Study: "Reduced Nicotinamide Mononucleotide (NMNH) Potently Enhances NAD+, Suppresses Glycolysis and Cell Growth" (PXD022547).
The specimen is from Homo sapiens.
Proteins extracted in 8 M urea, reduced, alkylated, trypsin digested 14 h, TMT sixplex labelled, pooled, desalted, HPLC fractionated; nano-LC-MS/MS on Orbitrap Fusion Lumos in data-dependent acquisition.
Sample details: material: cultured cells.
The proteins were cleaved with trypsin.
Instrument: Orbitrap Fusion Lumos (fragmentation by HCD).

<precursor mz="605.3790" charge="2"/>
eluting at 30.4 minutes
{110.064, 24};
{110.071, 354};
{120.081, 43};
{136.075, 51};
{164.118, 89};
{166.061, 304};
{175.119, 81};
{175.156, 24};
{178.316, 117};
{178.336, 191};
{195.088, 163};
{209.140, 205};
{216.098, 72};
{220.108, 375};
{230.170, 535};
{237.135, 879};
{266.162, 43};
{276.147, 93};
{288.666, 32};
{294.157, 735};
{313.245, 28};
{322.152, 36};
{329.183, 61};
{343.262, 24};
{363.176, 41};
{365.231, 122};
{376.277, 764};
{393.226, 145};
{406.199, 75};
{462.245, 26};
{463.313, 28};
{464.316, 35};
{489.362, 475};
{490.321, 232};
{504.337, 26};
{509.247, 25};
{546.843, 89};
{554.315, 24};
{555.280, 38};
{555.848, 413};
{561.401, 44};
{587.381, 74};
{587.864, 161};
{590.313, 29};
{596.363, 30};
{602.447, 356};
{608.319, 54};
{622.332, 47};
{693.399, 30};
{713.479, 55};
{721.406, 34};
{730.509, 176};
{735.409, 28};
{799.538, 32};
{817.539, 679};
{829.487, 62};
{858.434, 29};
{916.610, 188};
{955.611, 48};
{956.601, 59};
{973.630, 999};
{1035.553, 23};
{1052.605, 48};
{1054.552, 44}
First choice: VHGVSQLIK[TMT6plex]
Confidence: 0.99
Could also be: -
Mods: a TMT 6/10/11-plex tag on K9
Chemical formula: C52[13C]4H97N14[15N]O14
Intensity explained: 75%
Bonds covered: 8 of 8
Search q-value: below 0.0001
Taxon: Homo sapiens
Residues whose order the peaks leave open: none
Matched peaks: {"y1": 376.277, "y2": 489.362, "y3": 602.447, "y4": 730.509, "y5": 817.539, "y6": 916.610, "y7": 973.630, "y8++": 555.848, "b2": 237.135, "b3": 294.157, "b4": 393.226, "b6": 608.319, "b7": 721.406, "y4-NH3": 713.479, "y7-H2O": 955.611, "y7-NH3": 956.601, "y8-H2O++": 546.843, "b3-H2O": 276.147, "b5-H2O": 462.245, "b6-H2O": 590.313, "a2": 209.140, "a3": 266.162, "a4": 365.231, "internal HG": 195.088, "internal SQ": 216.098, "internal SQL": 329.183, "imm H": 110.071, "cleaved tag": 230.170}